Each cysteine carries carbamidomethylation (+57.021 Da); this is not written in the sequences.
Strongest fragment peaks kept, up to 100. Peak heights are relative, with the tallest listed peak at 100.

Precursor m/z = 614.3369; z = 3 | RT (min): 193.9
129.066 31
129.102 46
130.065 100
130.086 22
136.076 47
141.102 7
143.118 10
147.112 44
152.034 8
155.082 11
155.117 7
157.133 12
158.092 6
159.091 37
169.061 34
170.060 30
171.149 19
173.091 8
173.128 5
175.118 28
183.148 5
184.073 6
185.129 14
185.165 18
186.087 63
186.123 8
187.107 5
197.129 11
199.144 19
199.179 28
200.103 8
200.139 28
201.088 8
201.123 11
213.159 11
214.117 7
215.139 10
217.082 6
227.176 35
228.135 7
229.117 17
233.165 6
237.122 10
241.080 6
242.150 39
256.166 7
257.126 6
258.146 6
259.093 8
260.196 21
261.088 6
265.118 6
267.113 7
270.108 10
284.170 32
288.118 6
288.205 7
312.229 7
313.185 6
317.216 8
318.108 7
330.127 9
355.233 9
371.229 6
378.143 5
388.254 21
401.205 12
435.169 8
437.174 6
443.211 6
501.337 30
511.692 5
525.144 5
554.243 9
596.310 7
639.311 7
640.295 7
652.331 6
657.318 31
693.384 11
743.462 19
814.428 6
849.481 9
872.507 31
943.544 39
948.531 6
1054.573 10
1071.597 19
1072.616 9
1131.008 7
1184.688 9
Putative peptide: GQATDIAIQAEEILQLK (prob. 0.99)
Modified residues: none; Precursor mass error: -2.9 ppm; Backbone bonds with an ion: 11 of 16; Neutral mass: 1839.989 Da; Order taken from the database: G1-Q2, T4-A7, E12-I13
Peaks accounted for:
| m/z | ion |
|---|---|
| 129.102 | y1-H2O+ |
| 130.086 | y1-NH3+ |
| 147.112 | y1+ |
| 158.092 | a2+ |
| 169.061 | b2-NH3+ |
| 186.087 | b2+ |
| 257.126 | b3+ |
| 260.196 | y2+ |
| 270.108 | ATD-H2O internal |
| 288.118 | ATD internal |
| 313.185 | AIQ internal |
| 330.127 | AEE internal |
| 355.233 | ILQ internal |
| 371.229 | y3-NH3+ |
| 388.254 | y3+ |
| 401.205 | ATDI internal |
| 443.211 | AEEI internal |
| 501.337 | y4+ |
| 639.311 | b7-H2O+ |
| 640.295 | b7-NH3+ |
| 657.318 | b7+ |
| 743.462 | y6+ |
| 872.507 | y7+ |
| 943.544 | y8+ |
| 1054.573 | y9-NH3+ |
| 1071.597 | y9+ |
| 1184.688 | y10+ |

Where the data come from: The specimen is from Taeniopygia guttata. Conditions of this sample: run type: fraction series; extract: RIPA buffer protein extract, SDS-PAGE in-gel tryptic digest. The protein sample was treated with trypsin for digestion. Acquired on Q Exactive with HCD.